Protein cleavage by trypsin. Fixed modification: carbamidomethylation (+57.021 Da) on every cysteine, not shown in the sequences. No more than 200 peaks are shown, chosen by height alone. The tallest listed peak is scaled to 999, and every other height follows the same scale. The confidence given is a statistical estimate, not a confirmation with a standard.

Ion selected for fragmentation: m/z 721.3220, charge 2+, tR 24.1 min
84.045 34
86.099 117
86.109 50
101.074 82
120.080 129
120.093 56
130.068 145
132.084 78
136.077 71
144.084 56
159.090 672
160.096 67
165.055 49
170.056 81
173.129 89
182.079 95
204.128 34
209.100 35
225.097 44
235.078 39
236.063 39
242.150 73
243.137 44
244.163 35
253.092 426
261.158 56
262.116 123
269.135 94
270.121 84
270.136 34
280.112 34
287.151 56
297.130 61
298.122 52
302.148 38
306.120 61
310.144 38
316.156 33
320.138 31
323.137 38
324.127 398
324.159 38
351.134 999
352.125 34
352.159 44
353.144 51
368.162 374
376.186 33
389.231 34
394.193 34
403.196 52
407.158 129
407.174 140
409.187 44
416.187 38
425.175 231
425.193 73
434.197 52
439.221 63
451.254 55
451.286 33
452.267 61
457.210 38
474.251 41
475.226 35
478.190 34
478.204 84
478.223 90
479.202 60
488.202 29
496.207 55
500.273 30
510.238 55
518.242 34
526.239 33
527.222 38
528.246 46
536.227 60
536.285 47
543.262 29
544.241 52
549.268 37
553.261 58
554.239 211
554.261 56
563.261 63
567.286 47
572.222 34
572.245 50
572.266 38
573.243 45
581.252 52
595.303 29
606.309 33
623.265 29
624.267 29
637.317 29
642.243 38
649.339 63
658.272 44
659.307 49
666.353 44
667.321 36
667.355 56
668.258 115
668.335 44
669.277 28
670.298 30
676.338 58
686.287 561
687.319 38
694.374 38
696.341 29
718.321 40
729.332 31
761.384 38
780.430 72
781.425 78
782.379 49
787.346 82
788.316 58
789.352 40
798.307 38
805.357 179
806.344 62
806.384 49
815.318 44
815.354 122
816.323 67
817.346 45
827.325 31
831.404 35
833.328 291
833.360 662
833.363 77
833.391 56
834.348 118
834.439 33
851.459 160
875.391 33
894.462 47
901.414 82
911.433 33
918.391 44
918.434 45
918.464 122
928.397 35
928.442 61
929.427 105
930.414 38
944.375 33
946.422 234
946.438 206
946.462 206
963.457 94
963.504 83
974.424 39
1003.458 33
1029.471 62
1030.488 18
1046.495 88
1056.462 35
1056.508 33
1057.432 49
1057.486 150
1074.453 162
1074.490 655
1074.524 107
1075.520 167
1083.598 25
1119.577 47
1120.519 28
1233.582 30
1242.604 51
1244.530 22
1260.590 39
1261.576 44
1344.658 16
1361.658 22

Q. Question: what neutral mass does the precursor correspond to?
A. 1440.629 Da [(m/z − 1.00728) × 2].

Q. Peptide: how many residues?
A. A total of 11 residues.

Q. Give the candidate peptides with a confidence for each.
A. DHATFNFLQWY
Conf.: 99%

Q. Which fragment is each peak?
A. 84.045 -> Q-NH3 immonium | 86.099 -> L/I immonium | 120.080 -> F immonium | 136.077 -> Y immonium | 159.090 -> W immonium | 160.096 -> W immonium isotope | 182.079 -> y1 | 225.097 -> a2 | 235.078 -> b2-H2O | 242.150 -> int. LQ | 253.092 -> b2 | 261.158 -> int. FL | 262.116 -> int. FN | 306.120 -> b3-H2O | 324.127 -> b3 | 368.162 -> y2 | 407.174 -> b4-H2O | 409.187 -> int. FNF | 425.175 -> b4 | 478.204 -> y3-H2O | 479.202 -> y3-NH3 | 554.239 -> b5-H2O | 572.245 -> b5 | 686.287 -> b6 | 805.357 -> a7 | 815.354 -> b7-H2O | 816.323 -> b7-NH3 | 833.360 -> b7 | 928.442 -> b8-H2O | 929.427 -> b8-NH3 | 946.438 -> b8 | 1057.486 -> b9-NH3 | 1074.490 -> b9 | 1260.590 -> b10

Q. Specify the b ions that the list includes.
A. b2, b3, b4, b5, b6, b7, b8, b9 and b10.

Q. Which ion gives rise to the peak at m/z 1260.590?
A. m/z 1260.590 = b10; the first 10 residues (DHATFNFLQW), charge 1+.

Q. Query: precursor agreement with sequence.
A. The deviation from the calculated m/z of 721.3304 is -11.6 ppm.

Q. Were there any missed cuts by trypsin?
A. No.